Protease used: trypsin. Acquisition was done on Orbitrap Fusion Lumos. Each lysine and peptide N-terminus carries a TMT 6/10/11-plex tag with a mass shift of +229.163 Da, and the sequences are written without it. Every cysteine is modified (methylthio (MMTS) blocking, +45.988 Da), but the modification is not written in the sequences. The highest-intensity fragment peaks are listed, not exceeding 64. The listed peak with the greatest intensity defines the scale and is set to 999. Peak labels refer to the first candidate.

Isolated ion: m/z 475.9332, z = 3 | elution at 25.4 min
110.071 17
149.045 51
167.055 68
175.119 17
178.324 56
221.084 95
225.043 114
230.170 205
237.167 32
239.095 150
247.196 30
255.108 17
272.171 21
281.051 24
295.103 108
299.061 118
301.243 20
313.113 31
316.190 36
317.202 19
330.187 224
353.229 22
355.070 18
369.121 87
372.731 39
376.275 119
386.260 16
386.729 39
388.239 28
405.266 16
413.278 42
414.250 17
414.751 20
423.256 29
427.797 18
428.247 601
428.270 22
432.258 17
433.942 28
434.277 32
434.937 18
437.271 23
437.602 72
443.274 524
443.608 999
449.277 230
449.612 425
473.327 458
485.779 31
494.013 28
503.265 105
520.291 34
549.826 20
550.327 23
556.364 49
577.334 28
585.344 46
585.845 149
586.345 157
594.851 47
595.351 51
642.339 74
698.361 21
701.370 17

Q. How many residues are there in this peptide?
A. The peptide has 8 residues.

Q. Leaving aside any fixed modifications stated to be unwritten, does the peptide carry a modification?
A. Yes - phosphorylation on T6.

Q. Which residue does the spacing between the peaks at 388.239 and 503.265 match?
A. The spacing comes out at 115.026. That corresponds to aspartate (D), residue mass 115.027.

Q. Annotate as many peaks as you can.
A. 376.275 y1 +K | 473.327 y2 +P | 237.167 y2++ | 317.202 b1 +S | 388.239 b2 +A | 503.265 b3 +D | 330.187 b4++ +R | 386.729 b5++ +L | 556.364 y3-H3PO4 | 413.278 y5-H3PO4++ | 642.339 b4-NH3 | 428.247 b6-H3PO4++ | 443.274 p-H3PO4+++ | 230.170 cleaved tag

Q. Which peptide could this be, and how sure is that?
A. SADRLT[+79.9663]PK
How sure: 0.99

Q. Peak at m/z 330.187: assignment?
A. For m/z 330.187, the assignment is b4++: the first 4 residues (SADR), charge 2+.

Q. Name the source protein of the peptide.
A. Phosphatidate phosphatase LPIN1 (Lpin1, Q91ZP3), residues 293 to 300.

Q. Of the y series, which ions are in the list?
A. y1 and y2.

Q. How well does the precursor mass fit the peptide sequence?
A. The calculated value is m/z 475.9338, and the resulting error is -1.2 ppm.